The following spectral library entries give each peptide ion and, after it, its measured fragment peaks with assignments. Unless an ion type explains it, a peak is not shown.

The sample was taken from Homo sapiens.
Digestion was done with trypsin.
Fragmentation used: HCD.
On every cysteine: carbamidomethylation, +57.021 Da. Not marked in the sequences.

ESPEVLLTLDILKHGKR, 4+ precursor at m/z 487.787
175.119 68 y(1)
326.171 59 internal PEV
330.165 23 internal TLD
360.235 25 y(3)
369.740 21 y(6)^2
426.282 42 y(7)^2
483.796 99 y(8)^2
497.294 68 y(4)
540.338 74 y(9)^2
590.861 100 y(10)^2
625.388 56 y(5)
647.403 47 y(11)^2
703.945 21 y(12)^2
738.472 42 y(6)
851.553 14 y(7)
966.584 30 y(8)
Assignment confidence: confident